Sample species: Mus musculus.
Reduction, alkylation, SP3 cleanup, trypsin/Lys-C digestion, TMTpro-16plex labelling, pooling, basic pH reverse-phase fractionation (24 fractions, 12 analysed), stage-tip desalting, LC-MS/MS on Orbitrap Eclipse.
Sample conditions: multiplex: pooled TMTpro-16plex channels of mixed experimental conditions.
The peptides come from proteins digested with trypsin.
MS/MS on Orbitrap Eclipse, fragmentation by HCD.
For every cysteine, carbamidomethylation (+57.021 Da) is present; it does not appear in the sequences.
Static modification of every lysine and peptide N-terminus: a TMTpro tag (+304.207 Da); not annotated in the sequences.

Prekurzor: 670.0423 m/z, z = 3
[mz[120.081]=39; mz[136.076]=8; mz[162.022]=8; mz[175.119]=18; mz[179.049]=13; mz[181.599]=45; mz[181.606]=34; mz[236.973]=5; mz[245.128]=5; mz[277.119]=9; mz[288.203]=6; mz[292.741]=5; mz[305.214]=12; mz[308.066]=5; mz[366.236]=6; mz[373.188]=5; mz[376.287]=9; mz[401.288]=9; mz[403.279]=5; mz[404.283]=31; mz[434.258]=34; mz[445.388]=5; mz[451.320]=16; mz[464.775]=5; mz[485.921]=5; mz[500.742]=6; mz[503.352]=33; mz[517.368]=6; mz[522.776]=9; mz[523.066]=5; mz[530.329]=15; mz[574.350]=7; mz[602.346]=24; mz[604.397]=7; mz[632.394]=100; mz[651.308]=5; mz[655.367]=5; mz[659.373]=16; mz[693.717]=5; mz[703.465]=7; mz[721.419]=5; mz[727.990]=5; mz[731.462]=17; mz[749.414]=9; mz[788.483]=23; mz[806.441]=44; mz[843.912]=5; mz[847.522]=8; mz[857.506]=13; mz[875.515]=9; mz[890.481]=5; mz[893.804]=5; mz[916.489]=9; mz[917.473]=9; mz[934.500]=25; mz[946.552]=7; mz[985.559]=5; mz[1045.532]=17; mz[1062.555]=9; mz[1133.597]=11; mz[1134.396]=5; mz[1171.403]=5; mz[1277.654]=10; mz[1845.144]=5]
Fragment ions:
- y1, 175.119
- y2, 288.203
- y3, 401.288
- y4, 530.329
- y5, 659.373
- y6, 806.441
- y7, 934.500
- y8, 1062.555
- y9, 1133.597
- y11, 1277.654
- b1, 404.283
- b2, 503.352
- b3, 632.394
- b4, 731.462
- b5, 788.483
- b6, 875.515
- b7, 946.552
- y7-H2O, 916.489
- y7-NH3, 917.473
- y8-NH3, 1045.532
- y8-H2O++, 522.776
- b6-H2O, 857.506
- a1, 376.287
- a3, 604.397
- a4, 703.465
- a6, 847.522
- int FE, 277.119
- immonium F, 120.081
- tag ion, 305.214
Match: VVEVGSAQQFEELLR
Match probability: 99%
Mods: only the fixed ones | Formula: C83[13C]7H147N21[15N]2O28 | Theoretical neutral mass: 2007.0961 Da | Error: +4.4 ppm | Explained intensity: 62% | Backbone bonds with an ion: 14 of 14 | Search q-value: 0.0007 | Organism: Mus musculus | Peptide ends: one end was not made by the enzyme | Order not fixed by the main ion series: none